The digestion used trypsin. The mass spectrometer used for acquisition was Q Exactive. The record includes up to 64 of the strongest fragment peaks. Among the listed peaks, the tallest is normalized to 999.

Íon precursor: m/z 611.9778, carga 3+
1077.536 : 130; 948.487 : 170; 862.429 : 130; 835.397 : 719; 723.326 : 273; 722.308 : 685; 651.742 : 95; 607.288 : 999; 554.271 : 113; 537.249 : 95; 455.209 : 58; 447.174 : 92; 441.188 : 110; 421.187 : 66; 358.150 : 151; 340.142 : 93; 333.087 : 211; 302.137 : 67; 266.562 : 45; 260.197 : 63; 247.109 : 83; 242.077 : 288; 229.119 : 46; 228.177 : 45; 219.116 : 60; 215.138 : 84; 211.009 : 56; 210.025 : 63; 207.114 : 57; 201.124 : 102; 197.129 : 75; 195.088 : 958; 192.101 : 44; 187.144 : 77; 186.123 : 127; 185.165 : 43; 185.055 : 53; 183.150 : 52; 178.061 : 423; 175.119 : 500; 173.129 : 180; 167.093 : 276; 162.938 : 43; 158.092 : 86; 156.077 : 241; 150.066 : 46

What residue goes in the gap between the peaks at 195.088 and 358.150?
The peaks are 163.062 apart, matching tyrosine (Y) with residue mass 163.063.

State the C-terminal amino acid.
Arginine [R].

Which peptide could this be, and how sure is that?
GHYTIGKEIIDSVMDR
P(correct): 99%
Runners-up: -

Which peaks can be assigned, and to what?
y1-NH3 (158.092); a2 (167.093); y1 (175.119); GK internal (186.123); TI-CO internal (187.144); b2 (195.088); TI-H2O internal (197.129); ID-CO internal (201.124); TI internal (215.138); ID internal (229.119); DSV internal (302.137); b3-H2O (340.142); b3 (358.150); y3 (421.187); b4-H2O (441.188); b5-H2O (554.271); y5 (607.288); y6 (722.308); y7 (835.397); y8 (948.487); y9 (1077.536)

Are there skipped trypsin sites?
1 skipped, after K7.

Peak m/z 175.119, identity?
That peak, m/z 175.119, is y1: the last residue (R), charge 1+.